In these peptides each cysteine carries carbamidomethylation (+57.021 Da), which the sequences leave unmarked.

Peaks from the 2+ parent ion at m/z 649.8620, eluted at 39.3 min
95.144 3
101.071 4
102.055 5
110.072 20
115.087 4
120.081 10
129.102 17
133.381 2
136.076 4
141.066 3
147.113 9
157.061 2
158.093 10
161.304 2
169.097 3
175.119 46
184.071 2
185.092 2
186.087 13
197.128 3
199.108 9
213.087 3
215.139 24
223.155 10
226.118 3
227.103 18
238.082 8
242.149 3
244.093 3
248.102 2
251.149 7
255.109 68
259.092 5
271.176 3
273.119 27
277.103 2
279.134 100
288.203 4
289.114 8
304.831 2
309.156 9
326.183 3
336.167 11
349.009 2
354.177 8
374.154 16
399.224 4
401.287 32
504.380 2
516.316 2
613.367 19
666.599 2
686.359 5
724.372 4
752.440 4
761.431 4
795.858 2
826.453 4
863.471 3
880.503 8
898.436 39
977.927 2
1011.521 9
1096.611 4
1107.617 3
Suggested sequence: SSGGLQRPDIIR
How sure: very high, 99%
Chemical formula: C54H95N19O18
Calculated monoisotopic mass: 1297.7102 Da
Precursor mass error: -0.6 ppm
Cleavages seen: 6 of 11
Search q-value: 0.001
Precursor neutral mass: 1297.709 Da
Order not shown by the fragments: S1-G4, L5-R7
Fragment assignments: 175.119 y1; 288.203 y2; 401.287 y3; 516.316 y4; 613.367 y5; 289.114 b4; 686.359 b7; 898.436 b9; 1011.521 b10; 158.093 y1-NH3; 271.176 y2-NH3; 752.440 y6-NH3; 880.503 y7-NH3; 1107.617 y10-NH3; 157.061 b2-H2O; 101.071 imm(Q)

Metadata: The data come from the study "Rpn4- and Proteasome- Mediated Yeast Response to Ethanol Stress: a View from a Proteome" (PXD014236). Sample origin: Saccharomyces cerevisiae. Conditions of this sample: medium: YPD. Enzymatic digestion was performed using trypsin. MS used: Q Exactive HF.